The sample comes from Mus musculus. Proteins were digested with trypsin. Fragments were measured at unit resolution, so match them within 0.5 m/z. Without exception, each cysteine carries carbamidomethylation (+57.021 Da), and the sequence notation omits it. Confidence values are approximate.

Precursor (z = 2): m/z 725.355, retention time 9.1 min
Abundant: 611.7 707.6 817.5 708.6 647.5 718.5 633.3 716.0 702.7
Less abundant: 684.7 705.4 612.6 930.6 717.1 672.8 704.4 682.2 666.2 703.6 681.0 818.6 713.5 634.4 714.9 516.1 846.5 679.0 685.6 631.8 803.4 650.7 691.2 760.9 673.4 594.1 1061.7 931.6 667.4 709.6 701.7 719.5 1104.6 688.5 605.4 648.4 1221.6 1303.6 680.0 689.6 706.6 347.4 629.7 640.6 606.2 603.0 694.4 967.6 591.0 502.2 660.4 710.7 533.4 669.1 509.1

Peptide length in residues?
The peptide is 13 residues long.

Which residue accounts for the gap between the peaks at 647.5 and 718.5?
Gap 71.0: alanine (A), residue mass 71.0.

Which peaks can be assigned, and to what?
347.4 is y3 | 533.4 is y5 | 647.5 is y6 | 718.5 is y7 | 817.5 is y8 | 930.6 is y9 | 1061.7 is y10 | 1221.6 is y11 | 611.7 is y11^2 | 633.3 is b5 | 803.4 is b7 | 1303.6 is b12 | 502.2 is b4-18 | 605.4 is a5 | 704.4 is a6 | 634.4 is b5 isotope | 648.4 is y6 isotope | 719.5 is y7 isotope | 818.6 is y8 isotope | 931.6 is y9 isotope

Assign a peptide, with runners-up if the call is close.
VECMIVANDATVK
ID confidence: 0.99

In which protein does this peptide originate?
Methylcrotonoyl-CoA carboxylase beta chain, mitochondrial (Mccc2, Q3ULD5), residues 129 to 141.

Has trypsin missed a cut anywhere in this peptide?
None present.

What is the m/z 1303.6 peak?
The signal at m/z 1303.6 corresponds to b12, namely the first 12 residues (VECMIVANDATV), charge 1+.